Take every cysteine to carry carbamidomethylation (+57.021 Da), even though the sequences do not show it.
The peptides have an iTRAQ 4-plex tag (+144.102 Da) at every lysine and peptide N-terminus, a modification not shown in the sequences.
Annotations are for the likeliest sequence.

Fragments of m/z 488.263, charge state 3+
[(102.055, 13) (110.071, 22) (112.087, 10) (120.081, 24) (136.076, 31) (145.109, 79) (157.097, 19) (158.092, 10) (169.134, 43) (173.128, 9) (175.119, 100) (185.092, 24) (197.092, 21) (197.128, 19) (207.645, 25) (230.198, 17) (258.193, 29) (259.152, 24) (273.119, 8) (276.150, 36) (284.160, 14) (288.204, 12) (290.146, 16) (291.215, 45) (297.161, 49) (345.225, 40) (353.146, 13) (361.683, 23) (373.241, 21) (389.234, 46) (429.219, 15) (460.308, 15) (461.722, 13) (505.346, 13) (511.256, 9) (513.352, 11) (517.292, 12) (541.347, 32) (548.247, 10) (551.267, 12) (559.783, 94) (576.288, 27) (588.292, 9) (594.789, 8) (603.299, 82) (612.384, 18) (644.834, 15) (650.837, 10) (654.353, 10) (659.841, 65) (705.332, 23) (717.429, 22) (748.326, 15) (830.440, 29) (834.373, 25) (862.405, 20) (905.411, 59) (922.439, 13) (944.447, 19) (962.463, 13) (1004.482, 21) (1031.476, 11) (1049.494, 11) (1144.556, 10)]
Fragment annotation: 175.119 -> y1, 290.146 -> y2, 297.161 -> y4²⁺, 361.683 -> y5²⁺, 922.439 -> y7, 461.722 -> y7²⁺, 511.256 -> y8²⁺, 559.783 -> y9²⁺, 603.299 -> y10²⁺, 258.193 -> b1, 345.225 -> b2, 541.347 -> b4, 612.384 -> b5, 644.834 -> b10²⁺, 158.092 -> y1-NH3, 273.119 -> y2-NH3, 429.219 -> y3-NH3, 576.288 -> y4-NH3, 705.332 -> y5-NH3, 834.373 -> y6-NH3, 905.411 -> y7-NH3, 1004.482 -> y8-NH3, 551.267 -> y9-NH3²⁺, 594.789 -> y10-NH3²⁺, 230.198 -> a1, 513.352 -> a4, 157.097 -> internal-SP-CO, 169.134 -> internal-PV-CO, 185.092 -> internal-SP, 197.128 -> internal-PV, 284.160 -> internal-SPV, 548.247 -> internal-EFRD, 102.055 -> immonium E, 112.087 -> immonium R-NH3, 120.081 -> immonium F, 145.109 -> tag ion
Putative peptide: LSPVAEEFRDR (secure)
Chemical formula: C61[13C]3H103N18[15N]O20
Theoretical neutral mass: 1461.7698 Da
Matched intensity: 63%
Source protein: Apolipoprotein A-I (Apoa1, Q00623)
Location: 164-174
Residues whose order the peaks leave open: F8-R9

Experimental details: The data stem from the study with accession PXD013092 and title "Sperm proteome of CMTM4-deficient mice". Sample origin: Mus musculus. Experimental condition: material: sperm; itraq mix: Cmtm4 knockout and wild type. Digestion of the proteins employed trypsin. Acquired on Q Exactive.